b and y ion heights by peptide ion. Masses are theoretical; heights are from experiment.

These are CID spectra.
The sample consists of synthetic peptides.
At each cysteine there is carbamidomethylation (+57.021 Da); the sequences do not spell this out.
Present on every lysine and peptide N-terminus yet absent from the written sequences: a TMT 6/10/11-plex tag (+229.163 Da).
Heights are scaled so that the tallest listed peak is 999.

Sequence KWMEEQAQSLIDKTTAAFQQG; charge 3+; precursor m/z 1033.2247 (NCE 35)
[332.156 25] [y3]
[387.257 25] [b2^2]
[479.225 51] [y4]
[517.299 63] [b4^2]
[550.262 51] [y5]
[581.820 126] [b5^2]
[587.428 114] [b1]
[621.299 51] [y6]
[645.849 240] [b6^2]
[648.343 341] [y10^2]
[681.368 114] [b7^2]
[704.885 25] [y11^2]
[722.347 76] [y7]
[745.397 367] [b8^2]
[761.427 126] [y12^2]
[773.507 278] [b2]
[788.913 316] [b9^2]
[823.394 177] [y8]
[845.455 544] [b10^2]
[868.973 152] [y14^2]
[901.997 190] [b11^2]
[904.548 139] [b3]
[959.511 759] [b12^2]
[968.521 139] [y16^2]
[1097.563 13] [y18^2]
[1138.140 645] [b13^2]
[1162.633 101] [b5]
[1180.652 164] [y9]
[1188.664 493] [b14^2]
[1239.188 329] [b15^2]
[1256.123 38] [y20^2]
[1274.706 809] [b16^2]
[1290.692 76] [b6]
[1295.679 240] [y10]
[1310.225 746] [b17^2]
[1361.729 89] [b7]
[1383.759 999] [b18^2]
[1408.763 152] [y11]
[1447.788 316] [b19^2]
[1489.787 341] [b8]
[1521.847 51] [y12]
[1576.819 25] [b9]
[1608.879 51] [y13]
[1689.903 190] [b10]
[1802.988 38] [b11]
[1918.014 63] [b12]
[1936.034 25] [y16]

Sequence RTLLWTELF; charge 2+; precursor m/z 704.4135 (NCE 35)
[279.170 40] [y2]
[386.271 20] [b1]
[450.287 40] [b5^2]
[487.319 10] [b2]
[500.811 50] [b6^2]
[509.261 10] [y4]
[565.332 999] [b7^2]
[600.403 40] [b3]
[621.874 839] [b8^2]
[695.340 270] [y5]
[713.487 40] [b4]
[899.566 70] [b5]
[1000.614 30] [b6]
[1129.657 120] [b7]
[1242.741 20] [b8]

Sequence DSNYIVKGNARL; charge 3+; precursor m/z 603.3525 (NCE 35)
[345.197 300] [b1]
[493.819 200] [y7^2]
[530.305 300] [y5]
[546.272 300] [b3]
[550.361 400] [y8^2]
[631.893 100] [y9^2]
[639.877 799] [b7^2]
[668.387 200] [b8^2]
[688.914 100] [y10^2]
[709.335 500] [b4]
[725.409 500] [b9^2]
[732.430 999] [y11^2]
[760.927 300] [b10^2]
[822.419 200] [b5]